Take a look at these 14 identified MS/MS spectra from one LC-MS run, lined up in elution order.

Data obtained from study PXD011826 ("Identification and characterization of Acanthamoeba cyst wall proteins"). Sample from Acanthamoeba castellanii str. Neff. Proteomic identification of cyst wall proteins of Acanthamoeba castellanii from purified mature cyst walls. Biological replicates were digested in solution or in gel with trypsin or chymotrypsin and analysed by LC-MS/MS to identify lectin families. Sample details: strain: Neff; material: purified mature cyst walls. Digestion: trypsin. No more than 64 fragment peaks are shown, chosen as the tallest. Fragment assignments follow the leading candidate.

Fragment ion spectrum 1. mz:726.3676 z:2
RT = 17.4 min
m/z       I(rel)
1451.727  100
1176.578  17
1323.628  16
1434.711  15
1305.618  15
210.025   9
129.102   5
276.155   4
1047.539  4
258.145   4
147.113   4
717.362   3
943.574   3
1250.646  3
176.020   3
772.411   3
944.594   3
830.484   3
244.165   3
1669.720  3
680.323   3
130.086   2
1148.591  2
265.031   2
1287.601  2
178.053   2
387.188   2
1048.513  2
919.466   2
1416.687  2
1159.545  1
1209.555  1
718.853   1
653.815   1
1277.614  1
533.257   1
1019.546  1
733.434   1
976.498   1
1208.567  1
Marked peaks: 129.10 is y1-H2O, 130.09 is y1-NH3, 147.11 is y1, 258.15 is y2-H2O, 276.16 is y2, 387.19 is y3-H2O, 533.26 is y5, 680.32 is y6, 717.36 is precursor-H2O++, 772.41 is b6, 919.47 is b7, 976.50 is b8, 1019.55 is a9, 1047.54 is b9, 1148.59 is a10, 1159.55 is b10-NH3, 1176.58 is b10, 1208.57 is y10-H2O, 1209.56 is y10-NH3, 1287.60 is b11-H2O, 1305.62 is b11, 1323.63 is y11, 1451.73 is precursor
Proposed sequence: KPNRFEFGAEEK
ID confidence: very strong
Other contenders: none found
Precursor mass error: +0.1 ppm | Cleavages seen: 7 of 11 | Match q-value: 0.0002 | Protein: HMG (High mobility group) box domain containing protein (ACA1_275450, L8GTB3) | Location: 51-62

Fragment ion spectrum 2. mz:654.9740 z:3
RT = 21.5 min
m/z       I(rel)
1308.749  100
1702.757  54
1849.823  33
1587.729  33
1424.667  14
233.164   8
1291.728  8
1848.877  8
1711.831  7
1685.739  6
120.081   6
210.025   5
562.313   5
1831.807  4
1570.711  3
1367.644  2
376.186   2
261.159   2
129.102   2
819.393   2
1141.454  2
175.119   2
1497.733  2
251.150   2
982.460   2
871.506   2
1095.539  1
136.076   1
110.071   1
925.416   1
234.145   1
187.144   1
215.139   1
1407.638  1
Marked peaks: 120.08 is imm. F, 136.08 is imm. Y, 175.12 is y1, 233.16 is a2, 261.16 is b2, 376.19 is b3, 562.31 is y4, 925.42 is y15++, 1367.64 is y11, 1407.64 is y12-NH3, 1424.67 is y12, 1570.71 is y13-NH3, 1587.73 is y13, 1685.74 is y14-NH3, 1702.76 is y14, 1831.81 is y15-H2O, 1849.82 is y15
Proposed sequence: IFDYGSNREFGDKVC[+57.0215]R
ID confidence: strong
Other contenders: none found
Precursor mass error: -2.7 ppm | Cleavages seen: 7 of 15 | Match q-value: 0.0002 | Protein: Cyst specific protein CSP 21, putative (ACA1_075240, L8HFK9) | Location: 106-121

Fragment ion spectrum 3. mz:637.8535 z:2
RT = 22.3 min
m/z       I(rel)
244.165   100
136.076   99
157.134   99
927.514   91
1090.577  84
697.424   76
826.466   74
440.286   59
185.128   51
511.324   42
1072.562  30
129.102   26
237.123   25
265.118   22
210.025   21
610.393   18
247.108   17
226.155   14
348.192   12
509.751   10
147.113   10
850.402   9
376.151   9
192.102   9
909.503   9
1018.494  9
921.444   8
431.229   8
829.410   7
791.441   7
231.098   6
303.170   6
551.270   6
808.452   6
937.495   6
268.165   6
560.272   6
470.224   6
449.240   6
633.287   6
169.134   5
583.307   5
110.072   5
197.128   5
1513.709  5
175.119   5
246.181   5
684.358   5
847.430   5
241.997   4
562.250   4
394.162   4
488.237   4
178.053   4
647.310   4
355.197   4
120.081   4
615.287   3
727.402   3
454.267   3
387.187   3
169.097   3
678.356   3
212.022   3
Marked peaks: 129.10 is y1-H2O, 136.08 is imm. Y, 147.11 is y1, 157.13 is a2, 169.10 is int. AP, 169.13 is int. PV-CO, 185.13 is b2, 197.13 is int. PV, 226.16 is y2-H2O, 231.10 is int. TE, 237.12 is int. YT-CO, 244.17 is y2, 247.11 is int. YT-H2O, 265.12 is int. YT, 268.17 is int. VAP, 348.19 is b3, 355.20 is int. SVAP, 376.15 is int. YTE-H2O, 387.19 is int. ESVA, 394.16 is int. YTE, 431.23 is b4-H2O, 440.29 is y4, 449.24 is b4, 511.32 is y5, 560.27 is b5-H2O, 610.39 is y6, 647.31 is b6-H2O, 697.42 is y7, 808.45 is y8-H2O, 826.47 is y8, 909.50 is y9-H2O, 927.51 is y9, 1072.56 is y10-H2O, 1090.58 is y10
Proposed sequence: AIYTESVAPVPK
ID confidence: very strong
Other contenders: none found
Precursor mass error: +0.5 ppm | Cleavages seen: 9 of 11 | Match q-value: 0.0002 | Protein: Uncharacterized protein (ACA1_290870, L8HI94) | Location: 44-55

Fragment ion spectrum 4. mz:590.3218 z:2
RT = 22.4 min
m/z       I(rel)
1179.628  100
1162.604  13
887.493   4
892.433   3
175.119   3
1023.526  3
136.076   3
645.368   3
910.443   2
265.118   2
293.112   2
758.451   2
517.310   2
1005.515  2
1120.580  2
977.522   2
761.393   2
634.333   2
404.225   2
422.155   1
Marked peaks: 175.12 is y1, 634.33 is y6, 761.39 is b7, 892.43 is b8, 910.44 is y8, 977.52 is a9, 1005.52 is b9, 1023.53 is y9, 1179.63 is precursor
Proposed sequence: RIFEGSAMLR
ID confidence: strong
Other contenders: none found
Precursor mass error: +5.1 ppm | Cleavages seen: 6 of 9 | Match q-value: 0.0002 | Protein: Ribosomal protein S4, putative (ACA1_365780, L8GLU0) | Location: 61-70

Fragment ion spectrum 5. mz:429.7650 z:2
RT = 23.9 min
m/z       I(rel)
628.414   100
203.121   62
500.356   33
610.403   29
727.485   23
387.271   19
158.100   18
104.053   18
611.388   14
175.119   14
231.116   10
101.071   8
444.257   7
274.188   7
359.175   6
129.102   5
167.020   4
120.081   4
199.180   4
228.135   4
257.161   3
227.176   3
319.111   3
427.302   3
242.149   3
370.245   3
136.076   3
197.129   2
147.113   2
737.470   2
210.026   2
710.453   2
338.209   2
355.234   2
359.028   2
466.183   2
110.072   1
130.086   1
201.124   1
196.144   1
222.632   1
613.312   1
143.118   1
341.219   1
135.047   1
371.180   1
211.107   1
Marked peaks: 101.07 is imm. Q, 104.05 is imm. M, 175.12 is y1, 199.18 is int. II-CO, 203.12 is a2, 227.18 is int. II, 228.14 is int. VQ, 231.12 is b2, 242.15 is int. QI, 257.16 is y2-NH3, 274.19 is y2, 341.22 is int. VQI, 355.23 is int. QII, 359.18 is b3, 370.25 is y3-NH3, 387.27 is y3, 500.36 is y4, 611.39 is y5-NH3, 628.41 is y5, 710.45 is y6-NH3, 727.49 is y6
Proposed sequence: MVQIIVR
ID confidence: very strong
Other contenders: none found
Precursor mass error: -0.3 ppm | Cleavages seen: 6 of 6 | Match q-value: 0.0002 | Protein: Small ribosomal subunit protein eS1 (ACA1_220040, L8GQT3) | Location: 169-175

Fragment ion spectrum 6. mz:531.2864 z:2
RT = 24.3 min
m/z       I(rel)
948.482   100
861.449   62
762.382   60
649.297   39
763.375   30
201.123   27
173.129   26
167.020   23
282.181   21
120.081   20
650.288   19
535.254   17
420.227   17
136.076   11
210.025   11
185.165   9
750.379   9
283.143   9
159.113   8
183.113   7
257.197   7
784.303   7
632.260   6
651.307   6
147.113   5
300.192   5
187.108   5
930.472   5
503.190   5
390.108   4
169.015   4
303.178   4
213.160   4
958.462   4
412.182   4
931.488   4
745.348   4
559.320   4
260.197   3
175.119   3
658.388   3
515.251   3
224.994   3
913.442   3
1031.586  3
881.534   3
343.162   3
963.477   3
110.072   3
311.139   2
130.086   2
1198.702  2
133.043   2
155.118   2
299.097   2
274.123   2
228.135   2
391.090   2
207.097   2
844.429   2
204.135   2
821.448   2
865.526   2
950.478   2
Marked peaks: 130.09 is y1-NH3, 133.04 is imm. C(cam), 147.11 is y1, 159.11 is int. SV-CO, 173.13 is a2, 183.11 is b2-H2O, 185.17 is int. VL-CO, 187.11 is int. SV, 201.12 is b2, 213.16 is int. VL, 228.14 is int. LN, 260.20 is y2, 274.12 is int. C[+57.0215]L, 282.18 is b3-H2O, 300.19 is b3, 343.16 is int. LND, 390.11 is int. NDC[+57.0215], 420.23 is y3, 503.19 is int. LNDC[+57.0215], 535.25 is y4, 649.30 is y5, 745.35 is y6-NH3, 762.38 is y6, 844.43 is y7-NH3, 861.45 is y7, 930.47 is y8-H2O, 948.48 is y8
Proposed sequence: ISVLNDC[+57.0215]LK
ID confidence: very strong
Other contenders: none found
Precursor mass error: -0.4 ppm | Cleavages seen: 8 of 8 | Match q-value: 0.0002 | Protein: Ribosomal protein S8, putative (ACA1_065720, L8GYZ0) | Location: 4-12

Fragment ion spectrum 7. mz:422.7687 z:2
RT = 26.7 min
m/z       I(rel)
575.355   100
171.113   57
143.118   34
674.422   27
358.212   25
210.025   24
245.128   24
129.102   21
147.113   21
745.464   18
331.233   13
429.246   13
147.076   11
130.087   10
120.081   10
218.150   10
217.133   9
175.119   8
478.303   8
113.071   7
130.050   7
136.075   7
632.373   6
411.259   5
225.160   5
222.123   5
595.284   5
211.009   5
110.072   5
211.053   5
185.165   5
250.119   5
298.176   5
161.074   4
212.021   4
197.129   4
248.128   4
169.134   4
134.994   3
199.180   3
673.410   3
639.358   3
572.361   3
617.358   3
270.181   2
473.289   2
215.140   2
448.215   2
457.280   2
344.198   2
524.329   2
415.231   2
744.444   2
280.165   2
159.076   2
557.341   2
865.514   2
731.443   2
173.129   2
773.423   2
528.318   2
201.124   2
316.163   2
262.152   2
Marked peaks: 120.08 is imm. F, 129.10 is y1-H2O, 130.09 is y1-NH3, 143.12 is a2, 147.11 is y1, 169.13 is int. VP-CO, 171.11 is b2, 197.13 is int. VP, 201.12 is y2-NH3, 217.13 is int. PF-CO, 218.15 is y2, 245.13 is int. PF, 270.18 is b3, 331.23 is y3, 344.20 is int. VPF, 358.21 is int. PFI, 415.23 is int. AVPF, 429.25 is int. PFIA, 457.28 is int. VPFI, 478.30 is y4, 575.36 is y5, 674.42 is y6, 745.46 is y7
Proposed sequence: VAVPFIAK
ID confidence: very strong
Other contenders: none found
Precursor mass error: +1.2 ppm | Cleavages seen: 7 of 7 | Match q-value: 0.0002 | Protein: PCI domain containing protein (ACA1_288500, L8HHU6) | Location: 394-401

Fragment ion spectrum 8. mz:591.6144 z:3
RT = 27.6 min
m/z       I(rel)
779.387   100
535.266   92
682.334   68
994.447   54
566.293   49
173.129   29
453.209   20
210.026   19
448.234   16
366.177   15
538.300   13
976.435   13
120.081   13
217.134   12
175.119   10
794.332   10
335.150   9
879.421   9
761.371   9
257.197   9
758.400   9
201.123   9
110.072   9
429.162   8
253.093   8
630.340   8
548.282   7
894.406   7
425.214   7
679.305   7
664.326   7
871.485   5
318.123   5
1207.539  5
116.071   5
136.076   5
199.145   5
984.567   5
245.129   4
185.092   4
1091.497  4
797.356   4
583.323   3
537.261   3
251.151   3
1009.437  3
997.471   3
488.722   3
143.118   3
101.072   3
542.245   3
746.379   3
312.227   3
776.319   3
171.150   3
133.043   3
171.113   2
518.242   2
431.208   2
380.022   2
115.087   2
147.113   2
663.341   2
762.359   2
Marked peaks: 110.07 is imm. H, 120.08 is imm. F, 133.04 is imm. C(cam), 173.13 is a2, 175.12 is y1, 201.12 is b2, 217.13 is int. PF-CO, 245.13 is int. PF, 251.15 is int. HL, 253.09 is int. DH, 318.12 is y2-NH3, 335.15 is y2, 366.18 is int. DHL, 425.21 is a4, 429.16 is int. PTDD, 431.21 is y3-NH3, 448.23 is y3, 453.21 is b4, 488.72 is b9-H2O++, 518.24 is y4-NH3, 535.27 is y4, 538.30 is a5, 548.28 is b5-H2O, 566.29 is b5, 663.34 is b6, 664.33 is y5-H2O, 682.33 is y5, 746.38 is b7-H2O, 761.37 is y6-H2O, 762.36 is y6-NH3, 779.39 is y6, 879.42 is b8, 894.41 is y7, 976.44 is b9-H2O, 994.45 is b9, 1009.44 is y8, 1091.50 is b10, 1207.54 is y10
Proposed sequence: TVDHLPTDDPFSLC[+57.0215]R
ID confidence: very strong
Other contenders: none found
Precursor mass error: +0.8 ppm | Cleavages seen: 12 of 14 | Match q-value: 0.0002 | Protein: Uncharacterized protein (ACA1_076190, L8GNG8) | Location: 18-32

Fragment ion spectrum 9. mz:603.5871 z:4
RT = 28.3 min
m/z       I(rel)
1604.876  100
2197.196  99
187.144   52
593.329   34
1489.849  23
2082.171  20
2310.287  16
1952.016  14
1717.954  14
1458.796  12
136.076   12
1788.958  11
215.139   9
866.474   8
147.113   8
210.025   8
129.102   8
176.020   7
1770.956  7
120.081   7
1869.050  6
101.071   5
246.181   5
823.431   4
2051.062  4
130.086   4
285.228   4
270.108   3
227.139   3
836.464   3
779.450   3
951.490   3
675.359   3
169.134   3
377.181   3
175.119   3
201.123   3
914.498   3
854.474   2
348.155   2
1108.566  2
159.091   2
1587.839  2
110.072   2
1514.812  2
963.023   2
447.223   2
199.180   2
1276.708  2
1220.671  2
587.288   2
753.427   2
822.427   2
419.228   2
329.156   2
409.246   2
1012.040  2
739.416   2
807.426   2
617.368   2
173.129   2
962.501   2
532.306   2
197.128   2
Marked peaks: 129.10 is y1-H2O, 130.09 is y1-NH3, 136.08 is imm. Y, 147.11 is y1, 173.13 is int. TV-CO, 187.14 is a2, 197.13 is b2-H2O, 201.12 is int. TV, 215.14 is b2, 246.18 is y2, 329.16 is int. DGR, 348.16 is int. PSY, 409.25 is y3, 419.23 is b8-NH3++, 447.22 is int. PSYV, 593.33 is y5, 753.43 is b7, 807.43 is y7, 836.46 is b8-H2O, 854.47 is b8, 1458.80 is y13, 1869.05 is y17, 2082.17 is y19, 2197.20 is y20, 2310.29 is y21
Proposed sequence: TLDGRPLTVPLRDAVVDPSYVK
ID confidence: very strong
Other contenders: none found
Precursor mass error: -1.1 ppm | Cleavages seen: 12 of 21 | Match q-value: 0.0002 | Protein: Chaperone protein DnaJ, putative (ACA1_070460, L8HFA5) | Location: 299-320

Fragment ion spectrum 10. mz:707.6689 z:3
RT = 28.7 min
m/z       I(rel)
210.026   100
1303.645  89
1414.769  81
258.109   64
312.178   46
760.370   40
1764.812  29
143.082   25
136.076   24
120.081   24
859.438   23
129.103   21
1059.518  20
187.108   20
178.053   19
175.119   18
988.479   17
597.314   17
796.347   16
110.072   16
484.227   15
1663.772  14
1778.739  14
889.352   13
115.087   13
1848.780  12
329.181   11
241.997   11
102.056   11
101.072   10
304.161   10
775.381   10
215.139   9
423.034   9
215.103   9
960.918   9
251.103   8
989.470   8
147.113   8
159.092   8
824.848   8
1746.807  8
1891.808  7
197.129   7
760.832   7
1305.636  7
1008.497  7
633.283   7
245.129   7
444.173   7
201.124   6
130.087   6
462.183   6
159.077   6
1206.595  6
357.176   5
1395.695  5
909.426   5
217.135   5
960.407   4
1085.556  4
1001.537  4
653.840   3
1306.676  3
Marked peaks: 102.06 is imm. E, 110.07 is imm. H, 115.09 is a2, 120.08 is imm. F, 136.08 is imm. Y, 143.08 is b2, 159.08 is int. TG, 175.12 is y1, 187.11 is int. DV-CO, 201.12 is int. VT, 215.10 is int. DV, 217.14 is int. PF-CO, 245.13 is int. PF, 258.11 is b3, 312.18 is y2, 329.18 is a4, 357.18 is b4, 484.23 is y4, 597.31 is y5, 760.37 is y6, 859.44 is y7, 988.48 is y8, 1059.52 is y9, 1206.60 is y10, 1303.65 is y11, 1663.77 is y15, 1746.81 is y16-H2O, 1764.81 is y16
Proposed sequence: AADVTGTSDPFAEVYIGDHR
ID confidence: very strong
Other contenders: none found
Precursor mass error: +1.8 ppm | Cleavages seen: 14 of 19 | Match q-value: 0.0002 | Protein: C2 domain containing protein (ACA1_152910, L8HFT4) | Location: 18-37

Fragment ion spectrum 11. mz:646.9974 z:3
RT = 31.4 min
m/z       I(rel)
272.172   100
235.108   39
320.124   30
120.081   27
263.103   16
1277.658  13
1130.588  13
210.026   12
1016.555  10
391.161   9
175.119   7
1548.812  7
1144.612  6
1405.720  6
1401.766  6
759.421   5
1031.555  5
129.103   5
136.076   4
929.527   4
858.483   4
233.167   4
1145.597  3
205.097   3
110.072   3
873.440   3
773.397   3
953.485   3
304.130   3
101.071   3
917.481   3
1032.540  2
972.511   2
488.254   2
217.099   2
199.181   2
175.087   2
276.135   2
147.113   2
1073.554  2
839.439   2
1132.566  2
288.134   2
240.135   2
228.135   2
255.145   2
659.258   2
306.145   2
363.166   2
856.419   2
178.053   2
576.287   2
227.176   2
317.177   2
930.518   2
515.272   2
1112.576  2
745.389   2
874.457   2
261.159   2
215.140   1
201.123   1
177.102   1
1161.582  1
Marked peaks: 101.07 is imm. Q, 120.08 is imm. F, 175.12 is y1, 177.10 is int. FG-CO, 201.12 is int. TV, 205.10 is int. FG, 228.14 is int. VQ, 235.11 is a2, 255.15 is y2-NH3, 263.10 is b2, 272.17 is y2, 276.14 is int. FGA, 288.13 is int. FGT-H2O, 306.15 is int. FGT, 320.12 is b3, 363.17 is a4, 391.16 is b4, 488.25 is int. LMKD, 759.42 is y6, 858.48 is y7, 929.53 is y8, 1016.56 is y9, 1144.61 is y10, 1401.77 is y13, 1548.81 is y14
Proposed sequence: DFGAFGTVQSAVLMKDPR
ID confidence: very strong
Other contenders: none found
Precursor mass error: +1.8 ppm | Cleavages seen: 11 of 17 | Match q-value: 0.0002 | Protein: Polyadenylate-binding protein (ACA1_234620, L8H0I0) | Location: 208-225

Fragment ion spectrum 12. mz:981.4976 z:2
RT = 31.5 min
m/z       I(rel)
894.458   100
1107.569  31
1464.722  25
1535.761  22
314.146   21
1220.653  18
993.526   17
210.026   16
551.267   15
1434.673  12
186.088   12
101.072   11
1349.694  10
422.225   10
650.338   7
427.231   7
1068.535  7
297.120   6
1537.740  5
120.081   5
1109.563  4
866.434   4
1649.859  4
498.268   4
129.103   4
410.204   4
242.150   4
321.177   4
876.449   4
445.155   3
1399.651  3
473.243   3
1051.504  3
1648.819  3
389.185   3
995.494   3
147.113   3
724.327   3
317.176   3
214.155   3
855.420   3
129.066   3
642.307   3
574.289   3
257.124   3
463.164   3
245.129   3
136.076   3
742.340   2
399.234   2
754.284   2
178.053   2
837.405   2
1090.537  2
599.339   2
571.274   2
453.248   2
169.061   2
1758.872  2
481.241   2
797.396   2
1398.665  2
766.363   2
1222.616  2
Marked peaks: 101.07 is imm. Q, 120.08 is imm. F, 129.10 is y1-H2O, 147.11 is y1, 169.06 is b2-NH3, 186.09 is b2, 214.16 is int. QL-CO, 242.15 is int. QL, 245.13 is int. PF, 257.12 is int. QQ, 297.12 is b3-NH3, 314.15 is b3, 321.18 is y3, 399.23 is a4, 410.20 is b4-NH3, 422.23 is y4, 427.23 is b4, 473.24 is int. PFVE, 481.24 is b5-NH3, 498.27 is b5, 551.27 is y5, 574.29 is int. PFVET, 650.34 is y6, 724.33 is b7-H2O, 742.34 is b7, 837.41 is b8-H2O, 855.42 is b8, 876.45 is y8-H2O, 894.46 is y8, 993.53 is y9, 1051.50 is b10-NH3, 1068.54 is b10, 1090.54 is y10-NH3, 1107.57 is y10, 1220.65 is y11, 1349.69 is y12, 1464.72 is y13, 1535.76 is y14
Proposed sequence: GQQLADELNVPFVETSSK
ID confidence: very strong
Other contenders: none found
Precursor mass error: +3.3 ppm | Cleavages seen: 14 of 17 | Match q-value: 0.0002 | Protein: Ras subfamily protein (ACA1_243420, L8GK29)

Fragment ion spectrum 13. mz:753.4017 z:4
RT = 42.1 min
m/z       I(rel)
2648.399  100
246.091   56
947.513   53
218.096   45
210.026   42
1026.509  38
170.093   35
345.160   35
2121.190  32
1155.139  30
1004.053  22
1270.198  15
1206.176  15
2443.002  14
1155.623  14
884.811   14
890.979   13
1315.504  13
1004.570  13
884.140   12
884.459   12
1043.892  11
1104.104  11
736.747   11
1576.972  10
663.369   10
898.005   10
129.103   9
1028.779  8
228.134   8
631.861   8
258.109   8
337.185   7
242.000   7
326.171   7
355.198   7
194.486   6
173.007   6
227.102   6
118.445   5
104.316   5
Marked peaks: 218.10 is a2, 227.10 is int. PE, 246.09 is b2, 345.16 is b3, 890.98 is y16++, 947.51 is y17++, 1004.05 is y18++, 1026.51 is y9, 1104.10 is y20++, 2648.40 is y24-H2O
Proposed sequence: NMVQETTSLLLDVLKGNKPEEGPLQTR
ID confidence: strong
Other contenders: none found
Precursor mass error: -0.9 ppm | Cleavages seen: 7 of 26 | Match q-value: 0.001 | Protein: Clathrin heavy chain (ACA1_167070, L8H0U7) | Location: 556-582

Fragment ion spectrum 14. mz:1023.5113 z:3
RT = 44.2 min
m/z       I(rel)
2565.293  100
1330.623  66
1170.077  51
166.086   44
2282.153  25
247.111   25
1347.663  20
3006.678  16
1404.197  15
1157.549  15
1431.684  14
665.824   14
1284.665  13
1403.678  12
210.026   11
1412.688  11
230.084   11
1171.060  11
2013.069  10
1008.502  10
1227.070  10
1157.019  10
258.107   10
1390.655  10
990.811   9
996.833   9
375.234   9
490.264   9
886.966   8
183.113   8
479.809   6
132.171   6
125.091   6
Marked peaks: 183.11 is b2-CH4SO, 247.11 is b2, 258.11 is int. QE, 375.23 is y3, 490.26 is y4, 665.82 is y11++, 886.97 is y15++, 1008.50 is y17-NH3++, 1330.62 is y11, 1347.66 is b24++, 1431.68 is y12, 2565.29 is y23
Proposed sequence: VM[+15.9949]QEGGLGTFLFDLLTPKEEEIDDVTR
ID confidence: strong
Other contenders: none found
Precursor mass error: +2.0 ppm | Cleavages seen: 7 of 26 | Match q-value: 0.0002 | Protein: Phosphoribosyltransferase (ACA1_155760, L8H1J0) | Location: 46-72